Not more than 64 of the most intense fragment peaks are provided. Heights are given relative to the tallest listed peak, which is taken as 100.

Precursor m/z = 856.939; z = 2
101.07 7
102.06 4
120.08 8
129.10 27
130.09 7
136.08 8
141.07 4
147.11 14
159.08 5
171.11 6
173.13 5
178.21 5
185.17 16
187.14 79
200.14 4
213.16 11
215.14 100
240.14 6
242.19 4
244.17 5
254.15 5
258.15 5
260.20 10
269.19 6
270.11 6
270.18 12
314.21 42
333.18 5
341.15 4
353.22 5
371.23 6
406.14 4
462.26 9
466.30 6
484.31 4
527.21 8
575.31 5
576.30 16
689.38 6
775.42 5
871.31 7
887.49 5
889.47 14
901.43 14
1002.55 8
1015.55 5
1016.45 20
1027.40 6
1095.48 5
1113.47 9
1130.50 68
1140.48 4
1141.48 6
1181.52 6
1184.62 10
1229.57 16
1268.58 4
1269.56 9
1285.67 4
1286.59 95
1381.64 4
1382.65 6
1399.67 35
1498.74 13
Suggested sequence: none found
Neutral mass: 1711.863 Da

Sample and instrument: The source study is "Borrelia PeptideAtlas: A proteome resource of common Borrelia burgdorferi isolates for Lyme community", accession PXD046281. Sample from Borreliella burgdorferi. Recorded for this sample: run type: fraction series; strain: B31-5A4; extract: total proteome, high pH reversed-phase fractionation; fraction: fraction 14.